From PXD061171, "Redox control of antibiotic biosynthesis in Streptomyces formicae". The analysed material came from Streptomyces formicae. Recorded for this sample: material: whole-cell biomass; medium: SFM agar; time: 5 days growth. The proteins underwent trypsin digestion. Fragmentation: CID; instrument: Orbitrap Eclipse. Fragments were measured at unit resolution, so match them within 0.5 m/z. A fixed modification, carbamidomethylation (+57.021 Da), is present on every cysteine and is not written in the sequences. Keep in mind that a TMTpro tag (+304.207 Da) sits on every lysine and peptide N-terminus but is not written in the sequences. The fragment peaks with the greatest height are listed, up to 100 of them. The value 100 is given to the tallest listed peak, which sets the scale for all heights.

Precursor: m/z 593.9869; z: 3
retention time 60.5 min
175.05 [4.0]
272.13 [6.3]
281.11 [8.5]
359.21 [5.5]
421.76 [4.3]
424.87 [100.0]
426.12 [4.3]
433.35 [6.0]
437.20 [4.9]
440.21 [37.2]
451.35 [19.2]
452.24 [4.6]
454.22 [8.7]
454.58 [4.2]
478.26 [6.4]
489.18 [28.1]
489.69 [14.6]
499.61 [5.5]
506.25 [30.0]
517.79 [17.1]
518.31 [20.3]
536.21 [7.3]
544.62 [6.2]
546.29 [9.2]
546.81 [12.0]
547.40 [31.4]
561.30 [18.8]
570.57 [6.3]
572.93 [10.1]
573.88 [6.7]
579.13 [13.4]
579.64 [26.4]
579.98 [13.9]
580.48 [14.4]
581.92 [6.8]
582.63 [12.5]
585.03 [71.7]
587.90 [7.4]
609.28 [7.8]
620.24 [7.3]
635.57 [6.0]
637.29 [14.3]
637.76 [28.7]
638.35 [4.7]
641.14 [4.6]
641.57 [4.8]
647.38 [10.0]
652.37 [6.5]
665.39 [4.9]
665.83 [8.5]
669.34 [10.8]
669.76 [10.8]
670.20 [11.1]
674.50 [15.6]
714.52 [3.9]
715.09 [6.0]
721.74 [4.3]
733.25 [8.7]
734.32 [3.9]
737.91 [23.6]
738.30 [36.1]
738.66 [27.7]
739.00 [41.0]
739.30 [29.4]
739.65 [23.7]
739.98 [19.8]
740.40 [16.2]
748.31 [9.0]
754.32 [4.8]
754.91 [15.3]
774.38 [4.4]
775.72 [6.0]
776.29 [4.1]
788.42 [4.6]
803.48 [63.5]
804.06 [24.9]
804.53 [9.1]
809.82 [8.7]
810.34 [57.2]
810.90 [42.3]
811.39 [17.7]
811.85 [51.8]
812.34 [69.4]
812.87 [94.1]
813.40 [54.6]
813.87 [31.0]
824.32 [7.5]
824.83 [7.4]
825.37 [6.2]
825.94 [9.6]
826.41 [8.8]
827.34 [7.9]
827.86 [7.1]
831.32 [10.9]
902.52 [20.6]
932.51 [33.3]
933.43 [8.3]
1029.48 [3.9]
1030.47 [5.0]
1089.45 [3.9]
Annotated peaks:
175.05: y1
506.25: y4
424.87: y6(2+)
489.69: y7(2+)
433.35: b1
561.30: b2
932.51: b5
637.76: b7(2+)
674.50: b3 or y10(2+)
803.48: b4 or b10(2+)
933.43: b5 isotope
Matches: {"QQIEEWRPAYR": "50%", "QQLEEWRPAYR": "50%"}
These differ only by I and L, which have the same mass.
Observed mass: 1778.939 Da